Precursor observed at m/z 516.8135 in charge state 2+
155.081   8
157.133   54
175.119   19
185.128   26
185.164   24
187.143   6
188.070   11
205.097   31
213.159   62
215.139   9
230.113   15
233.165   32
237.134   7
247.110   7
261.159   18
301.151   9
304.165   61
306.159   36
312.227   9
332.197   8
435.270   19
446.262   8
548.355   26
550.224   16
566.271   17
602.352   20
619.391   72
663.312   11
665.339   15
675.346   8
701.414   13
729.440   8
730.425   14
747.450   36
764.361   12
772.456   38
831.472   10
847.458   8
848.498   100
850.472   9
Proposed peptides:
  AITQALFLR 99%
Error: -0.3 ppm; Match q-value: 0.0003; Source protein: WD repeat-containing protein 3 (WDR3, Q9UNX4); Taxon: Homo sapiens; Precursor neutral mass: 1031.612 Da; Order not shown by the fragments: A1-I2, F7-L8
Matched peaks:
175.119	y1+
435.270	y3+
548.355	y4+
619.391	y5+
747.450	y6+
848.498	y7+
185.128	b2+
730.425	y6-NH3+
831.472	y7-NH3+
157.133	a2+
187.143	int. IT-CO
215.139	int. IT
230.113	int. TQ
233.165	int. LF-CO
261.159	int. LF
301.151	int. TQA
332.197	int. ALF

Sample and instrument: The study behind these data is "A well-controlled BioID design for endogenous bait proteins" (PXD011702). The material is from Homo sapiens. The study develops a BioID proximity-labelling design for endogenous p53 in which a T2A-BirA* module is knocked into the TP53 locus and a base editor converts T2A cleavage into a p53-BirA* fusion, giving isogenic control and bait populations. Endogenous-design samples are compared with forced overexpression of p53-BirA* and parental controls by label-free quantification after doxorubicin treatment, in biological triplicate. Experimental condition: strain: HCT116; material: cells; treatment: doxorubicin and biotin; dose: doxorubicin 1 µM; biotin 50 µM; time: 24 h; medium: McCoy's 5A with dialyzed FBS; extract: streptavidin enrichment of biotinylated proteins. The digesting enzyme was trypsin. The data come from Q Exactive. Multiply charged fragments may be listed at their singly charged m/z, since the data were charge-deconvoluted.